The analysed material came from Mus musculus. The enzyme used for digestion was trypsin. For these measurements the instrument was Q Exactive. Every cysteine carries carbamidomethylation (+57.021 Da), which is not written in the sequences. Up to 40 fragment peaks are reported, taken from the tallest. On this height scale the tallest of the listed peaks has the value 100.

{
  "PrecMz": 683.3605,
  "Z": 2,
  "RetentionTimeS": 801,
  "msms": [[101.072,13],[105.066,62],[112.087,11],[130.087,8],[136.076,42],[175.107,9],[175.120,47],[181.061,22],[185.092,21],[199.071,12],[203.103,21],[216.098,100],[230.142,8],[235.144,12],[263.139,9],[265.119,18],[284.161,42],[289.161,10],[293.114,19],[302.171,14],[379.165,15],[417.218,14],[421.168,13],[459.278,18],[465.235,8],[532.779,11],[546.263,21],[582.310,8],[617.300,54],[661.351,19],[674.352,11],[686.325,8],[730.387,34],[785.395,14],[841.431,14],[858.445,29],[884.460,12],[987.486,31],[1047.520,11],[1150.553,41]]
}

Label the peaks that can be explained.
175.120 = y1 +R | 459.278 = y3 +QR | 532.779 = y8²⁺ | 582.310 = y9²⁺ +V | 203.103 = b2 +TT | 302.171 = b3 +V | 465.235 = b4 +Y | 686.325 = y5-NH3 | 785.395 = y6-NH3 | 884.460 = y7-NH3 | 1047.520 = y8-NH3 | 185.092 = b2-H2O | 284.161 = b3-H2O | 175.107 = a2 | 674.352 = precursor-H2O²⁺ | 101.072 = imm Q | 112.087 = imm R-NH3 | 136.076 = imm Y

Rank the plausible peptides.
TTVYVVEDQRR, 0.99

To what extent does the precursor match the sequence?
The calculated m/z is 683.3597, so the error is +1.2 ppm.

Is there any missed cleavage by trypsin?
Number missed: 1, directly after R10.

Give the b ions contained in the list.
b2, b3 and b4.